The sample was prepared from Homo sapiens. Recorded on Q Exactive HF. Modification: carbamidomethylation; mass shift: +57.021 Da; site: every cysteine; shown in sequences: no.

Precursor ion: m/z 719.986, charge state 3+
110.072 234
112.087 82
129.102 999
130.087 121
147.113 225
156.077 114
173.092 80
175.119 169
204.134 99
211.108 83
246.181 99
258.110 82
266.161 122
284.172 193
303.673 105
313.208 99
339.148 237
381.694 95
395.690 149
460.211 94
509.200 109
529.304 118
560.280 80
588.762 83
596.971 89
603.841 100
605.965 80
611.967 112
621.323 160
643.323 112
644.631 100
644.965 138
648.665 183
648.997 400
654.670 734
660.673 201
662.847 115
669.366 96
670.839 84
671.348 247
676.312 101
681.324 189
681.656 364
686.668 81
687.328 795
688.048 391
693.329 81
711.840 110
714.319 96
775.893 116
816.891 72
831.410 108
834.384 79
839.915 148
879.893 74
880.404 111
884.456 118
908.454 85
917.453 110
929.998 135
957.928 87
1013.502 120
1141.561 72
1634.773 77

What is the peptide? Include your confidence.
RRS(ph)QS(ph)IEQESQEKQHK [near certain]

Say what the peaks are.
imm H (110.072); imm R-NH3 (112.087); y1-H2O+ (129.102); y1-NH3+ (130.087); y1+ (147.113); y2-H2O+ (266.161); y2+ (284.172); b2+ (313.208); b5-H3PO4++ (339.148); b6-H3PO4++ (395.690); b7-H3PO4++ (460.211); b7++ (509.200); b9-H3PO4++ (588.762); y5+ (669.366); precursor-H3PO4+++ (687.328); y7+ (884.456); y8+ (1013.502); y9+ (1141.561)